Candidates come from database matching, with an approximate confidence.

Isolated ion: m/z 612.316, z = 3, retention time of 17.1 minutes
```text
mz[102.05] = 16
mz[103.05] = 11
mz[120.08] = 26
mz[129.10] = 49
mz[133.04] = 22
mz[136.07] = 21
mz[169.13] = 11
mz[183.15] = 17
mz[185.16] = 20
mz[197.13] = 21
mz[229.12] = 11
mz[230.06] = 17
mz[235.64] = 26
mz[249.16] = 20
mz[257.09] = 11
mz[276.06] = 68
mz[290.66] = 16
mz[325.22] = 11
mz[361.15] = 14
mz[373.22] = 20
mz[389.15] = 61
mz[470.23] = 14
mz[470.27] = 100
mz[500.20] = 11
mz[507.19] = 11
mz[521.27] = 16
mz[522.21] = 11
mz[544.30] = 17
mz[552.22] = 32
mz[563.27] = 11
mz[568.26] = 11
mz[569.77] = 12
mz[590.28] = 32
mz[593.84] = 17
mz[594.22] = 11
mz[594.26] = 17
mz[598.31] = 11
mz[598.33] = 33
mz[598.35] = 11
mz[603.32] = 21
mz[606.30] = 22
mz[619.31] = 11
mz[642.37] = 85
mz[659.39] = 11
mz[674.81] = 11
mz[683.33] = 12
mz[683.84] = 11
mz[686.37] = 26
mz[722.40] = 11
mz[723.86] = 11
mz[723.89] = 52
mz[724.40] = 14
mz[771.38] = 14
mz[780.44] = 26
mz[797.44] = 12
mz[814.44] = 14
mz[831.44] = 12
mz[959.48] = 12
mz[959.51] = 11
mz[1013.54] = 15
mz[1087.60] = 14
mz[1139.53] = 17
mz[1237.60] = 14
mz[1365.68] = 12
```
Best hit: C(+57.02)DLYPVKDFVQPPTR
Reliability: almost certain
Other possibilities: none found
PTMs: carbamidomethylation on C1
Formula: C83H127N21O24S
Explained intensity: 60%
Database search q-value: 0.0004
Precursor neutral mass: 1833.926 Da
Residues whose order the peaks leave open: C1-D2, D8-F9, P13-R15
Peaks accounted for: 373.22 -> y3 +PTR | 470.27 -> y4 +P | 235.64 -> y4^2+ | 598.33 -> y5 +Q | 959.51 -> y8 +DFV | 1087.60 -> y9 +K | 544.30 -> y9^2+ | 593.84 -> y10^2+ +V | 642.37 -> y11^2+ +P | 723.89 -> y12^2+ +Y | 780.44 -> y13^2+ +L | 276.06 -> b2 +C(+57.02)D | 389.15 -> b3 +L | 552.22 -> b4 +Y | 569.77 -> b9^2+ | 1237.60 -> b10 +V | 619.31 -> b10^2+ | 1365.68 -> b11 +Q | 683.33 -> b11^2+ | 290.66 -> y5-H2O^2+ | 674.81 -> b11-NH3^2+ | 771.38 -> b13-H2O^2+ | 133.04 -> a1 | 361.15 -> a3 | 606.30 -> precursor-H2O^3+ | 197.13 -> int. PV | 229.12 -> int. DL | 120.08 -> imm. F | 136.07 -> imm. Y

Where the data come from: The digest was prepared with trypsin. Fragmentation | HCD.